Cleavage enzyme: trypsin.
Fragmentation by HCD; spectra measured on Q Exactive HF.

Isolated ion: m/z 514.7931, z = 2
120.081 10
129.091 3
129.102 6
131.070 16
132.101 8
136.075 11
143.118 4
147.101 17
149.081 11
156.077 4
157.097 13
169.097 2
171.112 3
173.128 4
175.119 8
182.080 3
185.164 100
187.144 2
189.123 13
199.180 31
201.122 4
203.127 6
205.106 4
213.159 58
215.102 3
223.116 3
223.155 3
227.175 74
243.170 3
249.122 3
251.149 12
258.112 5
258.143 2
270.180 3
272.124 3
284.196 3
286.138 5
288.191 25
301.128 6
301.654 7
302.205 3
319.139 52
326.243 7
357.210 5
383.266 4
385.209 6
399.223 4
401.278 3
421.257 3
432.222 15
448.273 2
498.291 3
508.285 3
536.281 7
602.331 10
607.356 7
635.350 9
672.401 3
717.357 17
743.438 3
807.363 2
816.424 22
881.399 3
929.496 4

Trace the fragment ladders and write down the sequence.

A neutral mass of 1027.572 Da follows from the precursor at m/z 514.7931 with charge 2+.

y ladder as read from the C-terminus, with water plus a proton (19.018) as the base:
y1 182.080: +163.062 = Y
y2 319.139: +137.059 = H
y3 432.222: +113.083 = L/I
y5 602.331: +170.109 = maybe A + V, or G + L/I; order not shown
y6 717.357: +115.026 = D
y7 816.424: +99.067 = V
y8 929.496: +113.072 = L/I
Beyond the last y ion, up to the whole peptide (MH+): 99.08 = V

Sequence with mass gaps: VLVD[170.109 Da]LHY. I and L are not distinguished.

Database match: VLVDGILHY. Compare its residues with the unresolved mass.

170.109 Da is GI, whose residues add up to 170.106.
Whole peptide: calculated 1027.570 Da, measured 1027.572.

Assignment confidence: very high, 99%
Ion assignments:
mz,ion
136.075,Imm-Y
143.118,int GI-CO
171.112,int GI
182.080,y1
185.164,a2
199.180,int IL-CO
213.159,b2
215.102,int VD
223.155,int LH-CO
227.175,int IL
251.149,int LH
272.124,int VDG
284.196,int GIL
286.138,int DGI
301.128,y2-H2O
319.139,y2
385.209,int LVDG
399.223,int DGIL
421.257,int GILH
432.222,y3
602.331,y5
717.357,y6
816.424,y7
929.496,y8